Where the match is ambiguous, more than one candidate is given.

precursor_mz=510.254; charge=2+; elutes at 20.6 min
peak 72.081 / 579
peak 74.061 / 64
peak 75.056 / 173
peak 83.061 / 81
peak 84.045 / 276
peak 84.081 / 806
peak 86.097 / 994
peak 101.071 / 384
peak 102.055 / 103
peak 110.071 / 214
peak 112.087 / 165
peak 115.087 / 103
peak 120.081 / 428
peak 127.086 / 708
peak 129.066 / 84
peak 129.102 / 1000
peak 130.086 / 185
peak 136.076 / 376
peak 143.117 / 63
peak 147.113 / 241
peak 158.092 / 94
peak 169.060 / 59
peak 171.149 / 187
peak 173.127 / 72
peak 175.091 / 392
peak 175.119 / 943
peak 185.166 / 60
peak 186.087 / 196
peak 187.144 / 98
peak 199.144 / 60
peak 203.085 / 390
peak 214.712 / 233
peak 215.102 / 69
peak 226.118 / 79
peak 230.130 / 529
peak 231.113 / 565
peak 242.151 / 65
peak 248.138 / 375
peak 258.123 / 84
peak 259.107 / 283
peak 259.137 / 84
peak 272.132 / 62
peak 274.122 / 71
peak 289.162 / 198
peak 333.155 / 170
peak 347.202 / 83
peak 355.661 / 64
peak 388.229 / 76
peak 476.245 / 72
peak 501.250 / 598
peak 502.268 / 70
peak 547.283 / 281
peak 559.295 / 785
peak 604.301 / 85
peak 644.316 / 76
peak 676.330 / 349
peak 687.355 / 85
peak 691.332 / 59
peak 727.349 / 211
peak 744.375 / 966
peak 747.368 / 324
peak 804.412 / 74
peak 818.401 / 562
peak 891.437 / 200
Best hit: QFGQGNVNR, near certain
Modifications: none | Explained intensity: 40% | Source protein: t-SNARE coiled-coil homology domain-containing protein (DPMN_006300, A0A9D4MV06) | Organism: Dreissena polymorpha | Order taken from the database: none
Ions assigned: 72.081: V immonium | 84.045: Q-NH3 immonium | 101.071: a1 | 112.087: R-NH3 immonium | 120.081: F immonium | 158.092: y1-NH3 | 175.119: y1 | 248.138: a2 | 258.123: b2-H2O | 259.107: b2-NH3 | 272.132: y2-NH3 | 289.162: y2 | 333.155: b3 | 388.229: y3 | 501.250: prec-H2O 2+ | 502.268: y4 | 559.295: y5 | 687.355: y6 | 727.349: y7-NH3 | 744.375: y7 | 891.437: y8
Likely co-fragmented peptide: AMAAEAEATR [z=2] - 203.085: b2 | 274.122: b3 | 347.202: y3 | 476.245: y4 | 547.283: y5 | 676.330: y6 | 818.401: y8

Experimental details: organism=Dreissena polymorpha. Proteolysis was carried out with trypsin. What were the spectra measured on? Q Exactive.